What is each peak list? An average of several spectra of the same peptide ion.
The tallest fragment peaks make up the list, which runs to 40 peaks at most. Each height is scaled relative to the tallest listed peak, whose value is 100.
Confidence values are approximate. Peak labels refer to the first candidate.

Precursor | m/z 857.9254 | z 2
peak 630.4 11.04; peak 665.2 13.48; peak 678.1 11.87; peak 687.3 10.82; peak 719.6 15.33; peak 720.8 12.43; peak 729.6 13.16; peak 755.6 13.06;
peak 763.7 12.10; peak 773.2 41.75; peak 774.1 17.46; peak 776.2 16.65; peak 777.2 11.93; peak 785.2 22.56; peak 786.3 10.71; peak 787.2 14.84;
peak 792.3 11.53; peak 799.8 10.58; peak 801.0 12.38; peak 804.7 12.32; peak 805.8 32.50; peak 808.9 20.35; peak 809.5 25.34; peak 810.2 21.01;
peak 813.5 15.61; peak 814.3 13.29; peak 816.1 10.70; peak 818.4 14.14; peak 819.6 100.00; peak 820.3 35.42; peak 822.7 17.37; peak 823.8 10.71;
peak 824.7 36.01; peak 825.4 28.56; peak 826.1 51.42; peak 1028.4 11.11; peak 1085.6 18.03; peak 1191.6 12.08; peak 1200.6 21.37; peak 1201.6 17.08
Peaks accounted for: {"y5": 687.3, "y6 +H": 824.7, "y8 +FN": 1085.6, "y9 +D": 1200.6, "y10(2+) +K": 665.2, "y11(2+) +E": 729.6, "y12(2+) +S": 773.2, "b6": 630.4, "b9 +FNH": 1028.4, "b10 +Y": 1191.6, "y9+i": 1201.6}
Peptide: GISEKDFNHYYTLK 99%
Intensity explained: 25%
Source protein: Merozoite surface protein 1 (MSP1, Q8I0U8)
Position in protein: 579-592
Order taken from the database: G1-I2, F7-N8, Y11-K14

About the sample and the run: The sample originates from Plasmodium falciparum. Fragment ions were generated by CID. Fragments were measured at unit resolution, so match them within 0.5 m/z.